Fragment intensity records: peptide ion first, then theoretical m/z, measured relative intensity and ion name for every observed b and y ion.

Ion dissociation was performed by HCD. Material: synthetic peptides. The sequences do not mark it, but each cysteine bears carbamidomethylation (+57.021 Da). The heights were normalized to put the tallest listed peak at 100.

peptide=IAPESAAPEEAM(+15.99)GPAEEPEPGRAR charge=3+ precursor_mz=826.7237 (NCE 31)
175.119  4 y1
185.128  5 b2
246.156  1 y2
278.669  4 y5²⁺
391.717  6 y7²⁺
556.331  7 y5
569.293  3 b6
633.315  4 y12²⁺
640.330  1 b7
706.833  3 y13²⁺
742.352  6 y14²⁺
782.427  8 y7
806.873  7 y15²⁺
871.394  5 y16²⁺
919.921  100 y17²⁺
955.439  27 y18²⁺
990.958  13 y19²⁺
1034.474  46 y20²⁺
1098.995  19 y21²⁺
1117.008  2 b22²⁺
1147.521  19 y22²⁺

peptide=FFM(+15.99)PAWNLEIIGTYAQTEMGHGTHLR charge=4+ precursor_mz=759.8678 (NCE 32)
175.119  42 y1
288.203  12 y2
295.144  62 b2
360.699  7 y6²⁺
425.262  20 y3
442.180  17 b3
583.331  36 y5
610.269  13 b5
633.804  13 y11²⁺
669.323  25 y12²⁺
720.390  17 y6
750.854  38 y13²⁺
777.411  40 y7
796.349  13 b6
801.378  20 y14²⁺
829.889  100 y15²⁺
886.431  42 y16²⁺
908.452  22 y8
910.392  21 b7
914.776  9 y24³⁺
942.973  22 y17²⁺
1007.494  23 y18²⁺
1023.476  12 b8
1138.542  20 y10
1152.518  17 b9
1249.616  10 y22²⁺
1266.601  12 y11
1337.638  9 y12

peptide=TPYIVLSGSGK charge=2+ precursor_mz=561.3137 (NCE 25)
147.113  2 y1
199.108  33 b2
204.134  4 y2
291.166  3 y3
324.190  1 y7²⁺
348.188  9 y4
362.171  36 b3
380.732  1 y8²⁺
435.220  21 y5
462.263  19 y9²⁺
475.255  24 b4
510.790  100 y10²⁺
548.304  37 y6
574.324  11 b5
647.372  75 y7
687.408  3 b6
760.456  30 y8
774.440  1 b7
831.461  1 b8
918.493  1 b9
923.520  33 y9
975.515  1 b10
1020.572  3 y10

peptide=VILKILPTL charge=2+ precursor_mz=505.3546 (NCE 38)
132.102  61 y1
213.160  84 b2
233.150  35 y2
326.244  30 b3
330.202  100 y3
443.286  30 y4
454.339  22 b4
567.423  63 b5
680.507  54 b6
684.465  12 y6
797.549  23 y7
878.607  5 b8

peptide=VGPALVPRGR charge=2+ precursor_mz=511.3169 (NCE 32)
157.097  2 b2
175.119  9 y1
232.140  4 y2
254.150  7 b3
292.685  5 y5²⁺
325.187  10 b4
424.261  1 b9²⁺
433.272  99 y8²⁺
438.271  16 b5
461.783  100 y9²⁺
485.294  30 y4
537.340  5 b6
584.363  20 y5
697.447  15 y6
768.484  7 y7
847.515  2 b9
865.537  11 y8
922.558  4 y9

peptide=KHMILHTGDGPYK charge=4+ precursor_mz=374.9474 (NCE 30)
133.584  2 b2²⁺
147.113  71 y1
204.118  50 y3²⁺
232.629  10 y4²⁺
254.148  2 b6³⁺
266.161  15 b2
310.176  100 y2
345.180  4 b9³⁺
364.187  7 b10³⁺
369.177  1 y7²⁺
380.718  9 b6²⁺
397.202  8 b3
407.229  29 y3
437.706  16 y8²⁺
450.892  2 b12³⁺
459.753  4 b8²⁺
464.250  36 y4
494.248  8 y9²⁺
510.286  5 b4
517.266  8 b9²⁺
545.777  26 b10²⁺
550.790  1 y10²⁺
579.277  9 y5
623.370  4 b5
636.299  25 y6
737.346  16 y7
760.429  1 b6
874.405  5 y8

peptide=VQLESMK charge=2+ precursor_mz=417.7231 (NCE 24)
147.113  6 y1
228.134  37 b2
278.153  4 y2
341.218  3 b3
365.185  10 y3
368.189  4 y6²⁺
494.228  11 y4
607.312  100 y5
735.371  32 y6

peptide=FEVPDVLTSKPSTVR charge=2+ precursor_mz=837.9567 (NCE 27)
175.119  2 y1
274.187  1 y2
277.118  30 b2
375.235  1 y3
376.187  7 b3
438.251  1 y8²⁺
462.267  1 y4
473.239  1 b4
494.793  1 y9²⁺
544.327  6 y10²⁺
559.320  12 y5
588.266  3 b5
601.841  1 y11²⁺
607.327  1 b11²⁺
650.367  100 y12²⁺
687.335  2 b6
687.415  2 y6
699.901  23 y13²⁺
701.367  1 b13²⁺
764.422  1 y14²⁺
774.447  7 y7
800.419  2 b7
875.495  13 y8
901.467  1 b8
988.579  13 y9
1087.647  3 y10
1116.594  1 b10
1202.674  2 y11
1213.646  1 b11
1299.727  26 y12
1398.795  1 y13
1500.794  1 b14

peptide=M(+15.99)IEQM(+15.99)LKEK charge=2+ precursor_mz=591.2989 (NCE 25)
147.113  33 y1
261.127  54 b2
276.155  37 y2
390.169  38 b3
396.718  1 y6²⁺
404.250  21 y3
453.725  2 b7²⁺
461.239  12 y7²⁺
517.334  14 y4
517.781  9 y8²⁺
518.246  8 b8²⁺
664.370  17 y5
665.263  12 b5
778.347  15 b6
792.428  41 y6
906.442  9 b7
921.471  100 y7
1034.555  10 y8
1035.485  19 b8

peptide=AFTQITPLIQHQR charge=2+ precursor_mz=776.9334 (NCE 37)
175.119  11 y1
219.113  30 b2
303.178  8 y2
320.160  11 b3
440.236  11 y3
446.262  8 y7²⁺
448.219  5 b4
496.785  3 y8²⁺
553.327  1 y9²⁺
568.295  16 y4
681.379  11 y5
794.463  6 y6
891.516  100 y7
992.564  60 y8
1105.648  36 y9
1233.706  8 y10
1334.754  5 y11